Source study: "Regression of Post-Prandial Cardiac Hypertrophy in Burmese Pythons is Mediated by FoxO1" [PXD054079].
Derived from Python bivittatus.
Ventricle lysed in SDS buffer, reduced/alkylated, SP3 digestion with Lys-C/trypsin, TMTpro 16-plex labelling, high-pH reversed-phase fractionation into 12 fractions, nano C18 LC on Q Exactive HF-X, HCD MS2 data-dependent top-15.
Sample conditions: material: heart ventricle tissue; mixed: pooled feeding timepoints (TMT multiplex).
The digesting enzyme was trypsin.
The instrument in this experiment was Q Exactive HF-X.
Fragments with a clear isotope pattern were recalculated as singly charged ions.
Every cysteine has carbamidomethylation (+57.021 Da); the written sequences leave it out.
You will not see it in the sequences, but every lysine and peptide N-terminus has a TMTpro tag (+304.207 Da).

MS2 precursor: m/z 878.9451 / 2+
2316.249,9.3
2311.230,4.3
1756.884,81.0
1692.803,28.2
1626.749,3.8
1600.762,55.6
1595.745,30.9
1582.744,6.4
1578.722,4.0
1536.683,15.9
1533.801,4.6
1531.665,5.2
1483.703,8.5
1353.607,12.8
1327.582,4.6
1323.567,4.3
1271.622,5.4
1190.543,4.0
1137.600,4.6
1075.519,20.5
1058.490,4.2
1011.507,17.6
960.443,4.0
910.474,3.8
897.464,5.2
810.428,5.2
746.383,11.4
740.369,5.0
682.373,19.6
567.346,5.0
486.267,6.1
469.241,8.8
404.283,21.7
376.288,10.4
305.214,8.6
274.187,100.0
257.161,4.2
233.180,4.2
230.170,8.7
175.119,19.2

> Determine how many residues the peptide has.
12 residues.

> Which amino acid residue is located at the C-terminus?
The residue is arginine (R).

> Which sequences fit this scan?
VYDQSNPYPDVR
Chance of being right: 99%

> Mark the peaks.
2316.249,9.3 ?
2311.230,4.3 ?
1756.884,81.0 p
1692.803,28.2 ?
1626.749,3.8 ?
1600.762,55.6 ?
1595.745,30.9 ?
1582.744,6.4 ?
1578.722,4.0 ?
1536.683,15.9 ?
1533.801,4.6 ?
1531.665,5.2 ?
1483.703,8.5 b_10
1353.607,12.8 y_11
1327.582,4.6 ?
1323.567,4.3 ?
1271.622,5.4 b_8
1190.543,4.0 y_10
1137.600,4.6 ?
1075.519,20.5 y_9
1058.490,4.2 y_9-NH3
1011.507,17.6 b_6
960.443,4.0 ?
910.474,3.8 ?
897.464,5.2 b_5
810.428,5.2 b_4
746.383,11.4 y_6
740.369,5.0 ?
682.373,19.6 b_3
567.346,5.0 b_2
486.267,6.1 y_4
469.241,8.8 y_4-NH3
404.283,21.7 b_1
376.288,10.4 a_1
305.214,8.6 whole tag
274.187,100.0 y_2
257.161,4.2 y_2-NH3
233.180,4.2 ?
230.170,8.7 ?
175.119,19.2 y_1